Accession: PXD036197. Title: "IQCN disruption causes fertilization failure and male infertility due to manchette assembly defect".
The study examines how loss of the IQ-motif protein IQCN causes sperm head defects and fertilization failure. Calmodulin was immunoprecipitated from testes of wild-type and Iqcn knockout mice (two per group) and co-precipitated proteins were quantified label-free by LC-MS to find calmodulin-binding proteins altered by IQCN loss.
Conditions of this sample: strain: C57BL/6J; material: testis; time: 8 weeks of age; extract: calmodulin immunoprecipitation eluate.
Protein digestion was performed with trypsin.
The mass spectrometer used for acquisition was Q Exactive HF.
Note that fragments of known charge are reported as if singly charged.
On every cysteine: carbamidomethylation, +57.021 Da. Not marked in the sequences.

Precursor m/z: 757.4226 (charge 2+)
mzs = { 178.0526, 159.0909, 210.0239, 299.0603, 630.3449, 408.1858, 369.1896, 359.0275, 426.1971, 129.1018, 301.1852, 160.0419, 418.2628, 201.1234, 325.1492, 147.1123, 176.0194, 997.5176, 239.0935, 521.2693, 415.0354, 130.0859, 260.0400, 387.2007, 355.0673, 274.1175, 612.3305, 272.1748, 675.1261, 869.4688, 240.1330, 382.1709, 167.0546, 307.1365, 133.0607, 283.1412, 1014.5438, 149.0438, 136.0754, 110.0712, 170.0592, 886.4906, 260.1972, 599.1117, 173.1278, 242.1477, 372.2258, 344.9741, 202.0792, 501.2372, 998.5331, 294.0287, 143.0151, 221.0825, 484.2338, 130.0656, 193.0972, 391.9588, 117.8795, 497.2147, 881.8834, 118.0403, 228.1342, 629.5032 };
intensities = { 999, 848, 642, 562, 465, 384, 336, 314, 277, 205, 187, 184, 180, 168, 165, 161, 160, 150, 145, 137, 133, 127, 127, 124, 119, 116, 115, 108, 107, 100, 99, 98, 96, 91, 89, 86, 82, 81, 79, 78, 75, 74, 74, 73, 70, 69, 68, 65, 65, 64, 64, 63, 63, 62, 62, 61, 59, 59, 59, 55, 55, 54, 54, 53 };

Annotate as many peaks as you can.
mz,ion
159.09,imm W
630.34,y6
369.19,b3-H2O
129.10,y1-H2O
418.26,y4
201.12,b2
147.11,y1
997.52,y9-NH3
130.09,y1-NH3
387.20,b3
612.33,y6-H2O
869.47,y8-NH3
1014.54,y9
886.49,y8
260.20,y2
173.13,a2

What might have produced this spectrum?
LSWLQQKPDGTIK (99%)